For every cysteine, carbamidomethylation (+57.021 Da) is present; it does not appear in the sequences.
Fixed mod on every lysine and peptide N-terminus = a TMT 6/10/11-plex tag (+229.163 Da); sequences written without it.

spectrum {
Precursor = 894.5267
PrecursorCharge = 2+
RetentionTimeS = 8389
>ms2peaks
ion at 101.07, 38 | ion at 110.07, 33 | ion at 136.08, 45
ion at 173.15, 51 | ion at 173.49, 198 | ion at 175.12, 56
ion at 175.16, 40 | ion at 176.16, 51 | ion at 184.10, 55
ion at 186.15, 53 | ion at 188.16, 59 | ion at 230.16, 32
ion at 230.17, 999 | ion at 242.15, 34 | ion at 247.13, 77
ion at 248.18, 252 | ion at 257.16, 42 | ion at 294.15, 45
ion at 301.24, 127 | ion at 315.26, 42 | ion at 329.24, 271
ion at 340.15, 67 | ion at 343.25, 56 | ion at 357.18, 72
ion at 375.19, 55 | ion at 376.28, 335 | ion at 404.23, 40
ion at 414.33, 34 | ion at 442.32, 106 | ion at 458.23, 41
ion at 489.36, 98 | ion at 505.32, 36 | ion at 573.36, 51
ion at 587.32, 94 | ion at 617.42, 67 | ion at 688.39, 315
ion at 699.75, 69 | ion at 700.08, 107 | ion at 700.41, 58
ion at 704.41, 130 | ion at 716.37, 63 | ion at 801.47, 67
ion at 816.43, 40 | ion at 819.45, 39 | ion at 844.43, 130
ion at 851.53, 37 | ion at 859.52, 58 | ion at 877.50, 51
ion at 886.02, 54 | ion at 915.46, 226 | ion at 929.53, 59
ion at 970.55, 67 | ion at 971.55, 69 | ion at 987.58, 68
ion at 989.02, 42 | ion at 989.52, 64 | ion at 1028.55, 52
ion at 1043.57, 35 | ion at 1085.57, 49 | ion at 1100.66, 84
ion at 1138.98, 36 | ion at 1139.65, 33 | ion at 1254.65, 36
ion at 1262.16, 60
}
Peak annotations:
y1 +K	376.28
y2 +L	489.36
y3 +Q	617.42
y5 +NQ	859.52
y6 +Q	987.58
y7 +L	1100.66
b1 +V	329.24
b2 +L	442.32
b3 +M	573.36
b4 +D	688.39
b5 +L	801.47
b6 +Q	929.53
b7 +N	1043.57
y6-NH3	970.55
a1	301.24
a2	414.33
parent-NH3 2+	886.02
int DLQ	357.18
immonium Q	101.07
intact tag	230.17
y6-NH3 isotope	971.55
Call: VLMDLQNQQLK
Confidence in the match: confident
Modified residues: only the fixed ones; Intensity explained: 52%; Bond coverage: 10 of 10; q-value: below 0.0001; Measured neutral mass: 1787.039 Da; Stretches of unproven order: none

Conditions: Material from Sus scrofa domesticus was analysed. The study asks how low cumulative doses of doxorubicin affect the myocardium of pigs with pre-existing left ventricular pressure overload from aortic banding. Sixteen pigs were split into control, doxorubicin, banding and banding plus doxorubicin groups, and the heart tissue was analysed by TMT10plex quantitative proteomics, with groups mixed within each multiplex run. Protein digestion was performed with trypsin. MS/MS on Orbitrap Fusion, fragmentation by HCD.